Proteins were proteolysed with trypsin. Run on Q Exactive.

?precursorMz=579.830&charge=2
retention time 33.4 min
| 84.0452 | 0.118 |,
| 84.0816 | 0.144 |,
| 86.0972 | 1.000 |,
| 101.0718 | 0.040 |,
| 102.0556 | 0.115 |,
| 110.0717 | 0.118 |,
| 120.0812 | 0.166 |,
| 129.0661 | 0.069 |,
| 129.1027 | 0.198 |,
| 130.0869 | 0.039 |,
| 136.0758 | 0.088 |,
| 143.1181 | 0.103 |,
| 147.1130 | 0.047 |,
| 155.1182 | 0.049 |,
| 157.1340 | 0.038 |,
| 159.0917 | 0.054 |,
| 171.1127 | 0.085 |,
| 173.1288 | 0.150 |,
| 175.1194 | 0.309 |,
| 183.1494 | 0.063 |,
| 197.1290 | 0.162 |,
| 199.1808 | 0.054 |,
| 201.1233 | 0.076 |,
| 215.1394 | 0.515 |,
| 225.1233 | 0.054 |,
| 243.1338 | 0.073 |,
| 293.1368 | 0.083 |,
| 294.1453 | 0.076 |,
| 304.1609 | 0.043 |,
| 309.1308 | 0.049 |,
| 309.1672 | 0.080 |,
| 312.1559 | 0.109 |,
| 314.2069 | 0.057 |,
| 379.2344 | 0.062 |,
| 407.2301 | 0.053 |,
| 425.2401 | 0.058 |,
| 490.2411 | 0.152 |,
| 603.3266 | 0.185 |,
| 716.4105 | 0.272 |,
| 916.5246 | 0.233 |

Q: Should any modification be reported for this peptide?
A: No, none.

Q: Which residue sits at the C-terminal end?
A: That is arginine (R).

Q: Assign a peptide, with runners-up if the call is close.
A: EISILIWER (0.99)

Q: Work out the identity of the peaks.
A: {"y1 +R": 175.1194, "y2 +E": 304.1609, "y3 +W": 490.2411, "y4 +I": 603.3266, "y5 +L": 716.4105, "y7 +SI": 916.5246, "b2 +EI": 243.1338, "b2-18": 225.1233, "b3-18": 312.1559, "b4-18": 425.2401, "a1": 102.0556, "a2": 215.1394, "int IS-28": 173.1288, "int IS": 201.1233, "int ISI": 314.2069, "Imm-E-18": 84.0452, "Imm-L/I": 86.0972, "Imm-W": 159.0917}

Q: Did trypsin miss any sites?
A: No.

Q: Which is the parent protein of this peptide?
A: Diaminopimelate epimerase (dapF, A0A0K2G7Y1), residues 210 to 218.